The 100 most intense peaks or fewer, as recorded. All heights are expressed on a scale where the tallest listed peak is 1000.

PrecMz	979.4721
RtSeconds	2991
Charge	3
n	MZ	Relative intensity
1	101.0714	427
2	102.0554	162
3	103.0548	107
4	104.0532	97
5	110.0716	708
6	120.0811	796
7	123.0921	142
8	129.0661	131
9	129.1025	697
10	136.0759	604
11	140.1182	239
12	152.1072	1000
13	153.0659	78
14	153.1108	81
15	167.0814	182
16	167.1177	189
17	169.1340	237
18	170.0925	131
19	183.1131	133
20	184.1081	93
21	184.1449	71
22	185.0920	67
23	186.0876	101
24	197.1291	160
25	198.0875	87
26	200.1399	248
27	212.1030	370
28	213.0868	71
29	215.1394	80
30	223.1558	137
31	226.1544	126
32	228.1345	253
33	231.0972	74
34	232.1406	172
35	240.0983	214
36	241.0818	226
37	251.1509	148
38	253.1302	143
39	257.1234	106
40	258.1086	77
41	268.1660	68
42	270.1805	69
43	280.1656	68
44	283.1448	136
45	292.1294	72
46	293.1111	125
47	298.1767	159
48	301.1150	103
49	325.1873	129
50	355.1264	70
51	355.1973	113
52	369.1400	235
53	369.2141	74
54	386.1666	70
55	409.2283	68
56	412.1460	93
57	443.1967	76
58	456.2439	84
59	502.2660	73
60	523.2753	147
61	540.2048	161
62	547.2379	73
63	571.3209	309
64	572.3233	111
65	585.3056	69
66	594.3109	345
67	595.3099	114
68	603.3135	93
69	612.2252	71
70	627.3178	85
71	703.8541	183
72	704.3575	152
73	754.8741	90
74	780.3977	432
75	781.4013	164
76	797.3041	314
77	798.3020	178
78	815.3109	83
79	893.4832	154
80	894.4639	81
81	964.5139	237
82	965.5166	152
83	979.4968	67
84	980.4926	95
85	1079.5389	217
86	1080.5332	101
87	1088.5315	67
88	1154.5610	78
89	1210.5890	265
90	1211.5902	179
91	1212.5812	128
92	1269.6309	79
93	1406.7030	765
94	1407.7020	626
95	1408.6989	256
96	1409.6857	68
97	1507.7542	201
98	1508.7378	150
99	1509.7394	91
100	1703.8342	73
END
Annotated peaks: 101.0714 is immonium Q; 102.0554 is a1; 104.0532 is immonium M; 110.0716 is immonium H; 120.0811 is immonium F; 231.0972 is a2; 241.0818 is b2-H2O; 253.1302 is y2; 280.1656 is TPV-H2O internal; 298.1767 is TPV internal; 301.1150 is DNA internal; 355.1973 is SAK(+68.03) internal; 369.1400 is b3-H2O; 369.2141 is AK(+68.03)T internal; 386.1666 is EQQ internal; 409.2283 is y3; 443.1967 is PVMD internal; 456.2439 is SAK(+68.03)T internal; 502.2660 is FSAK(+68.03) internal; 523.2753 is y4; 594.3109 is y5; 595.3099 is y5 iso1; 612.2252 is b5-H2O; 627.3178 is PVMDAL internal; 703.8541 is y12^2; 704.3575 is y12^2 iso1; 780.3977 is y6; 781.4013 is y6 iso1; 797.3041 is b7-H2O; 798.3020 is b7-H2O iso1; 815.3109 is b7; 893.4832 is y7; 964.5139 is y8; 965.5166 is y8 iso1; 1079.5389 is y9; 1080.5332 is y9 iso1; 1210.5890 is y10; 1211.5902 is y10 iso1; 1406.7030 is y12; 1407.7020 is y12 iso1; 1408.6989 is y12 iso2; 1507.7542 is y13
Peptide: EEQQDNAIFSAK(+68.03)TPVMDALWANRPH
Reliability: 0.90
Competing matches: none found
Modified residues: crotonylation on K12 | Molecular formula: C129H194N36O41S | Theoretical neutral mass: 2935.3923 Da | Mass error: +0.7 ppm | Explained intensity: 50% | Observed mass: 2935.394 Da | Specificity: one end was not made by the enzyme | Stretches of unproven order: E1-A7, I8-K12, P14-V15, P24-H25

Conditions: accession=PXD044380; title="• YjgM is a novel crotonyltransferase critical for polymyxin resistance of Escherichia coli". Organism: Escherichia coli. Whole-cell protein digested with trypsin; crotonyl-lysine peptides enriched with anti-crotonyl resin; nanoLC on a 15 cm C18 column with a 40 min gradient; NSI Q Exactive Plus MS/MS. Sample details: material: whole-cell protein; genotype: wild type; extract: crotonyl-lysine peptide enrichment. Proteolysis was carried out with trypsin. Fragmentation was done with HCD.